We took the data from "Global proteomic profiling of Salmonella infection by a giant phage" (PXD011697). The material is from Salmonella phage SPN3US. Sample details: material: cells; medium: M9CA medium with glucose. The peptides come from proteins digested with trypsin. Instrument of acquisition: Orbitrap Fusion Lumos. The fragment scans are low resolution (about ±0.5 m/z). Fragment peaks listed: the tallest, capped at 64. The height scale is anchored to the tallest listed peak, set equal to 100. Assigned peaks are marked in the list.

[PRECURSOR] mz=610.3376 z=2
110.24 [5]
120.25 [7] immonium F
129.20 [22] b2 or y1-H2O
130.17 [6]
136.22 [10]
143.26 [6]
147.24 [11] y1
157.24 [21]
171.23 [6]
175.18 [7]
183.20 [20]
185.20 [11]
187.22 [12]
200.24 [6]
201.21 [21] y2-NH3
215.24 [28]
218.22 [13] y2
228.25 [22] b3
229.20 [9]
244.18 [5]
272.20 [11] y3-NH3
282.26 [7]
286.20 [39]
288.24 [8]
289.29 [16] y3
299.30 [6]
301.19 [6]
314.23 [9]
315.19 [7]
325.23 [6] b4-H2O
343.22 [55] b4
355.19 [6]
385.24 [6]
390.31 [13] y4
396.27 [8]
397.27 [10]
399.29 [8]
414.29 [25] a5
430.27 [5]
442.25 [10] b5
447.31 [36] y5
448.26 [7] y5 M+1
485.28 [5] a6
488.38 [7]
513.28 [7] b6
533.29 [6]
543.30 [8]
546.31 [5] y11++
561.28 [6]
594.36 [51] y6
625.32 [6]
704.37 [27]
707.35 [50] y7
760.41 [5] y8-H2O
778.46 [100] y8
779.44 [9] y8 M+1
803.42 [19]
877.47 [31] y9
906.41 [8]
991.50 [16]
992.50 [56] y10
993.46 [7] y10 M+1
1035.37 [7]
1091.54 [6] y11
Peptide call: GAVDVALFGTAAK
Probability correct: 99%
Not ruled out: n/a
Elemental formula: C55H90N14O17
Error: -0.2 ppm
Bonds covered: 11 of 12
Protein's organism: Salmonella phage
Precursor neutral mass: 1218.661 Da
Order not fixed by the main ion series: G1-A2